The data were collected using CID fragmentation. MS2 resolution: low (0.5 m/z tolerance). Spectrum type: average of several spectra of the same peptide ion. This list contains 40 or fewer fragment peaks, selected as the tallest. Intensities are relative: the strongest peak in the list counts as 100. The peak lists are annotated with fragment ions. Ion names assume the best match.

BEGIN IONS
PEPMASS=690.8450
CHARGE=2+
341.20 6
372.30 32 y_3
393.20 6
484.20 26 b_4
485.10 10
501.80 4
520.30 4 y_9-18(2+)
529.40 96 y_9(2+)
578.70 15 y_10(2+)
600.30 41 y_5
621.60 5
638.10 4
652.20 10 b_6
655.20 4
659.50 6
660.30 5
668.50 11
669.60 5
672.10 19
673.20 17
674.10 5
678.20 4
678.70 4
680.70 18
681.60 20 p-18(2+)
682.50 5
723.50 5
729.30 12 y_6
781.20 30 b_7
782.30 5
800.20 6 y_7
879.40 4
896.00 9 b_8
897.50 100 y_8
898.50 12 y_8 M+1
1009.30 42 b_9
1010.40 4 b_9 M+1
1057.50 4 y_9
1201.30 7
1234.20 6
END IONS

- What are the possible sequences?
  Q(-17.03)LVC(+57.02)PAEDLPQK (prob. 99%)

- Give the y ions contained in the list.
  y3, y5, y6, y7, y8, y9 and y10.